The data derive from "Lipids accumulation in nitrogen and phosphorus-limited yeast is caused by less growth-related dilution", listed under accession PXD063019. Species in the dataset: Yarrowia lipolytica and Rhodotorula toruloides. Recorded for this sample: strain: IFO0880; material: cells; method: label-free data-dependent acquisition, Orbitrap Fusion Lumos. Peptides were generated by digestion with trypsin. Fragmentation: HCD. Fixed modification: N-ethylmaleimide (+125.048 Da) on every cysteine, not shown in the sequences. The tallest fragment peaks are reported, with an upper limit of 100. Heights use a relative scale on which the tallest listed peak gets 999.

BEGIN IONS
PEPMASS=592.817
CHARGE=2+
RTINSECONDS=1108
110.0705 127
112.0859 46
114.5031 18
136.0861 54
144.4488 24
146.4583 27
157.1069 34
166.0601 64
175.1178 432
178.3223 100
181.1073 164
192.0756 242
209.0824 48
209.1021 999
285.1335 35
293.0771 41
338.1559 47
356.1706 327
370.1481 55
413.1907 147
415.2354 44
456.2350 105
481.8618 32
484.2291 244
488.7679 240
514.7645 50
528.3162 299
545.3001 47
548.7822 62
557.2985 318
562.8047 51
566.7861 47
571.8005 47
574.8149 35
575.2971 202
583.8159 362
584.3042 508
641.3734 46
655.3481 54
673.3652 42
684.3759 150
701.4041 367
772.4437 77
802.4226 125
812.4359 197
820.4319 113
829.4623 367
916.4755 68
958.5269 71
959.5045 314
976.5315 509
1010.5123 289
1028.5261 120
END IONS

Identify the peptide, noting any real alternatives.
{"AHFGAPSSVRR": 0.99}

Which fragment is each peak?
110.07 -> imm(H), 112.09 -> imm(R-NH3), 157.11 -> y1-H2O, 175.12 -> y1, 181.11 -> a2, 209.10 -> b2, 285.13 -> int. HF, 338.16 -> b3-H2O, 356.17 -> b3, 413.19 -> b4, 415.24 -> y8++, 456.24 -> a5, 484.23 -> b5, 488.77 -> y9++, 548.78 -> y10-NH3++, 557.30 -> y10++, 583.82 -> p-H2O++, 584.30 -> p-NH3++, 684.38 -> y6-NH3, 701.40 -> y6, 772.44 -> y7, 812.44 -> y8-NH3, 829.46 -> y8, 958.53 -> y9-H2O, 959.50 -> y9-NH3, 976.53 -> y9, 1010.51 -> b10

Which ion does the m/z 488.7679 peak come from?
The signal at m/z 488.7679 corresponds to y9++, namely the last 9 residues (FGAPSSVRR), charge 2+.